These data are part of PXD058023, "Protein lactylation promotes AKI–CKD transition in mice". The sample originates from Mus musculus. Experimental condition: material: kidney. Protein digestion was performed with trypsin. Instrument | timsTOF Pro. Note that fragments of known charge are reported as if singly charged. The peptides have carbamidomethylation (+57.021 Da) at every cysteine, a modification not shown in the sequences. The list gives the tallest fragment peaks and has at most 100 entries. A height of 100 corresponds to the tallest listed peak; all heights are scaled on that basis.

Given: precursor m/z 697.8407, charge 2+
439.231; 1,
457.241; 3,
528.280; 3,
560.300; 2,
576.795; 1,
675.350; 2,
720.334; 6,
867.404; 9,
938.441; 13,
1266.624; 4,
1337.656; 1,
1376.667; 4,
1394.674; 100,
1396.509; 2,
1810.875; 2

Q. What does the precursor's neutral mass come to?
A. Take the m/z, subtract 1.00728, multiply what remains by 2, and you get 1393.667 Da.

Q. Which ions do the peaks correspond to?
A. y_6 (560.300), y_7 (720.334), y_8 (867.404), y_9 (938.441), y_10(2+) (576.795), y_12 (1266.624), y_13 (1337.656), b_5 (457.241), b_6 (528.280), b_7 (675.350), b_5-H2O (439.231), precursor (1394.674)

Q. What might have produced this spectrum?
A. GAGGK[+86.0368]AFCAGGDIK
ID confidence: highly likely

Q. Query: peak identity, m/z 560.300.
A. The ion observed at m/z 560.300 is y_6. It represents the last 6 residues (AGGDIK), charge 1+.

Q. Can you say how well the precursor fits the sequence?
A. The computed m/z is 697.8403; the error is therefore +0.6 ppm.

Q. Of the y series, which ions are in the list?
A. y6, y7, y8, y9, y10, y12 and y13.

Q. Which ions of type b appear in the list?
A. b5, b6 and b7.